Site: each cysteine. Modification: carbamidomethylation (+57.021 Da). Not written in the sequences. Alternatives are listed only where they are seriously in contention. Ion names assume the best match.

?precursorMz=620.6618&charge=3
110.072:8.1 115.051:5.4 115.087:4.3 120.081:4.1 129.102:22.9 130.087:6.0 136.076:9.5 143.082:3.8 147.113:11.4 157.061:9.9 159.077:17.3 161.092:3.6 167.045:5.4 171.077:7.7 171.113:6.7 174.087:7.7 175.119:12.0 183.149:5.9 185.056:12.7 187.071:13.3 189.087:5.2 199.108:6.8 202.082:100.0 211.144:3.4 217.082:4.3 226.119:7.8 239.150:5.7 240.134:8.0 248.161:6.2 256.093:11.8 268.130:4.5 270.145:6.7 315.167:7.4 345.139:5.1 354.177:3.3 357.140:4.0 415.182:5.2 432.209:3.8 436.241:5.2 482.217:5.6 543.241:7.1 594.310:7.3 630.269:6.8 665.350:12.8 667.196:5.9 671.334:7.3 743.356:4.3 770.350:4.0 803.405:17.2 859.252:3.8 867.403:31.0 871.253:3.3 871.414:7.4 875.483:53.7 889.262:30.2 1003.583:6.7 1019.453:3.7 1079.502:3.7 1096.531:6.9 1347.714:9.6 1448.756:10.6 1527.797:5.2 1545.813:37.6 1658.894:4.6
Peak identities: y(1) 147.113 | y(2) 248.161 | y(4) 436.241 | y(6) 594.310 | y(7) 665.350 | y(9) 875.483 | y(10) 1003.583 | y(13) 1347.714 | y(14) 1448.756 | y(15) 1545.813 | y(16) 1658.894 | b(2) 202.082 | b(3) 315.167 | y(1)-H2O 129.102 | y(1)-NH3 130.087 | y(15)-H2O 1527.797 | b(2)-NH3 185.056 | a(2) 174.087 | internal AS 159.077 | internal TS-CO 161.092 | internal TS-H2O 171.077 | internal PT-CO 171.113 | internal LP-CO 183.149 | internal TS 189.087 | internal PT 199.108 | internal LP 211.144 | internal SE 217.082 | internal SEQ 345.139 | internal PTSE 415.182 | internal PTSEQ 543.241 | internal PTSEQK 671.334
Best match: SNLPTSEQKPIASASTTK [99%]
Modified residues: none; Elemental formula: C78H134N22O30; Precursor error: -0.0 ppm; Share of listed intensity explained: 61%; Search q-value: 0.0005; Order not shown by the fragments: S1-N2, S6-Q8, P10-I11, S13-A14, S15-T16

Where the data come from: Species listed for the study: Spodoptera frugiperda and Trichoplusia ni. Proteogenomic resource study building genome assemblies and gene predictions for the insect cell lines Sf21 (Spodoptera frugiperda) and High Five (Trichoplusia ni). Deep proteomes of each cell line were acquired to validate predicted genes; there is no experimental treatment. Experimental condition: strain: Sf21; material: cells; extract: tryptic peptides, high pH reversed-phase prefractionated; method: MaxQuant Andromeda peak list, HCD FTMS. Digested with trypsin. Peaks come from MaxQuant's processed lists, in which most multiply charged fragments are given as 1+.